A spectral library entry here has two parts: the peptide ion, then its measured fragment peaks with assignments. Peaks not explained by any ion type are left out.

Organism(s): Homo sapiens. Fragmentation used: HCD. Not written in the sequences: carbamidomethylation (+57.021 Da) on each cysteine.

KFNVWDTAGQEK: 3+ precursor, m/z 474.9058
	120.081 (9) = imm F
	129.102 (32) = y1-H2O
	130.086 (7) = y1-NH3
	145.097 (9) = int TA-CO
	147.113 (11) = y1
	159.092 (100) = imm W
	173.092 (3) = int TA
	186.087 (9) = int GQ
	186.123 (9) = int NV-CO
	214.118 (7) = int NV
	257.124 (6) = int AGQ
	258.142 (13) = y2-H2O
	262.118 (16) = int FN
	276.152 (16) = y2
	302.113 (8) = int WD
	315.130 (6) = int GQE
	358.174 (3) = int TAGQ
	361.186 (15) = int FNV
	365.669 (3) = y7-H2O²⁺
	372.202 (3) = b3-H2O
	373.185 (13) = b3-NH3
	386.206 (3) = y3-H2O
	387.187 (9) = y3-NH3
	390.212 (12) = b3
	400.194 (3) = int NVW
	444.208 (5) = y4-NH3
	461.234 (79) = y4
	461.289 (20) = a4
	468.902 (4) = p-H2O³⁺
	471.270 (7) = b4-H2O
	472.256 (20) = b4-NH3
	489.282 (55) = b4
	532.272 (65) = y5
	633.321 (47) = y6
	647.369 (3) = a5
	675.359 (9) = b5
	730.337 (33) = y7-H2O
	748.345 (50) = y7
	790.386 (29) = b6
	873.424 (8) = b7-H2O
Confidence: 0.99